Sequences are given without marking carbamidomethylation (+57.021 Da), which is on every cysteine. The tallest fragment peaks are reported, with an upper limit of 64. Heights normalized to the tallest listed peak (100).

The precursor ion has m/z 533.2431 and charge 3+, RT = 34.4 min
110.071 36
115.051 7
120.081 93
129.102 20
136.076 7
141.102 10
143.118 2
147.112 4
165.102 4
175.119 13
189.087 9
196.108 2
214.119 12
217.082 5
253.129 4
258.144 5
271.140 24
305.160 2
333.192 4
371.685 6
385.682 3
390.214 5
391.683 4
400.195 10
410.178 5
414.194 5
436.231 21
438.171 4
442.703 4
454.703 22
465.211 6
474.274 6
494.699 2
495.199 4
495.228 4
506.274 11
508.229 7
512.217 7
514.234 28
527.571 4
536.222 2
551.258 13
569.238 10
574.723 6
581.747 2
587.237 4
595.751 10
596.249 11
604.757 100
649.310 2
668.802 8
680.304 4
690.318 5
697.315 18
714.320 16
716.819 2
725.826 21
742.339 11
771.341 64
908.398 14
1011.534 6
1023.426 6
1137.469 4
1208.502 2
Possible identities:
1) FK(gg)ANDHGYDNFR (near certain)
Modified residues: a diglycine remnant of ubiquitin on K2
Chemical formula: C70H96N22O22
Precursor neutral mass: 1596.707 Da
Order not fixed by the main ion series: N10-F11
Fragment matches:
  110.071 Imm-H
  120.081 Imm-F
  136.076 Imm-Y
  175.119 y1
  305.160 y2-NH3
  390.214 b2
  414.194 b6++
  436.231 y3
  438.171 int. ANDH
  442.703 b7++
  454.703 y7++
  512.217 y8++
  527.571 parent-NH3+++
  551.258 y4
  569.238 y9++
  581.747 b9++
  595.751 y10-H2O++
  596.249 y10-NH3++
  604.757 y10++
  690.318 b5
  714.320 y5
  716.819 y11-H2O++
  725.826 y11++
  771.341 y6
  908.398 y7
  1023.426 y8
  1137.469 y9
  1208.502 y10

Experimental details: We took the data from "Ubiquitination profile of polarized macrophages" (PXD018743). Species of origin: Mus musculus. Conditions of this sample: material: macrophages; treatment: interleukin-4; extract: K-ε-GG ubiquitin remnant peptide enrichment. The protease used was trypsin. Spectra were recorded on Q Exactive using HCD fragmentation.